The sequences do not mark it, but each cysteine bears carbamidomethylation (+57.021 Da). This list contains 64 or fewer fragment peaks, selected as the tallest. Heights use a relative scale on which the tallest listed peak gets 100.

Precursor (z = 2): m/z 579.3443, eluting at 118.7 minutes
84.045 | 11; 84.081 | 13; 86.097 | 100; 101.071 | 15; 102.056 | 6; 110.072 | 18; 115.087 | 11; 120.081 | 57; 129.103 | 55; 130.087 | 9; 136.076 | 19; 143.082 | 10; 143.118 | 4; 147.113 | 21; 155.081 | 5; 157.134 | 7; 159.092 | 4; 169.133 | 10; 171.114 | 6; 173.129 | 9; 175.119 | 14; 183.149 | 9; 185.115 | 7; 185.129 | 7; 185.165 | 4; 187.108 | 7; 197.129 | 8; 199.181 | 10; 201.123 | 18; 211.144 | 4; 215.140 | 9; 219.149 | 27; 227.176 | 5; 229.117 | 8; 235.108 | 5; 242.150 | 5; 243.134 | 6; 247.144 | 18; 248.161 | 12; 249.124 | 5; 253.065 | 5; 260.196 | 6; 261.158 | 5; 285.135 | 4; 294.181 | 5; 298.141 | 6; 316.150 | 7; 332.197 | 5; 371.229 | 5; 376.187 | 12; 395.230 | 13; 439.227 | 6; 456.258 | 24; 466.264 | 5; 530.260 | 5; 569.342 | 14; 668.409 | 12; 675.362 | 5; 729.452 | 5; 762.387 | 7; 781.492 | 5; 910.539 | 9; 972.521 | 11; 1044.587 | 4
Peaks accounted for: 86.097 imm(L/I), 129.103 y1-H2O, 147.113 y1, 201.123 b2, 84.081 imm(K-NH3), 84.045 imm(E-H2O), 130.087 y1-NH3, 173.129 a2, 316.150 b3, 298.141 b3-H2O, 102.056 imm(E), 260.196 y2, 729.452 y7, 371.229 y3-H2O, 242.150 GLA internal, 1044.587 y10
Best candidate: ISDLGLAVEIK (95%)
Modifications: none
Calculated monoisotopic mass: 1156.6703 Da
Protein: G protein-coupled receptor kinase 1 (grk-1, Q09537)
Residues: 344-354
Organism: Caenorhabditis elegans
Neutral mass: 1156.674 Da

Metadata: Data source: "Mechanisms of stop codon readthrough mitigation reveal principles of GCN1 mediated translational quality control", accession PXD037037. The study covers Caenorhabditis elegans and Homo sapiens. The enzyme used for digestion was trypsin. MS instrument: Q Exactive HF | fragmentation: HCD.